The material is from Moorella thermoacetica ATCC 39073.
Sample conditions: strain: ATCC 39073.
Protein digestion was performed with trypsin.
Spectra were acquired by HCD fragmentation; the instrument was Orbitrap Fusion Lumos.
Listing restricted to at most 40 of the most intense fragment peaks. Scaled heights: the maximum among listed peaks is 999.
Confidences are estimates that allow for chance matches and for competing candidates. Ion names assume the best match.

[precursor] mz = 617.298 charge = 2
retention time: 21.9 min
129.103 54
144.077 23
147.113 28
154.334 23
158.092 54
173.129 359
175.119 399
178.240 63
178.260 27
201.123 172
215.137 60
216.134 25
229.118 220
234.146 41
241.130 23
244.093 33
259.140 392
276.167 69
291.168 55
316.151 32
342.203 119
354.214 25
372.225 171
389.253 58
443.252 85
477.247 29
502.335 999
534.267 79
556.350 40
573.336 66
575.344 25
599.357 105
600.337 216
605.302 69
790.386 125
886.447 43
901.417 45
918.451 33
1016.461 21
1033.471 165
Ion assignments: 147.11 -> y1 | 291.17 -> y3 | 477.25 -> y4 | 534.27 -> y5 | 605.30 -> y6 | 790.39 -> y8 | 918.45 -> y9 | 1033.47 -> y10 | 201.12 -> b2 | 316.15 -> b3 | 129.10 -> y1-H2O | 901.42 -> y9-NH3 | 173.13 -> a2
Call: TVDQGQAGWSGK 98%
Formula: C52H80N16O19 | Calculated monoisotopic mass: 1232.5786 Da | Matched intensity: 27% | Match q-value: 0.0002 | Peptide ends: one end was not made by the enzyme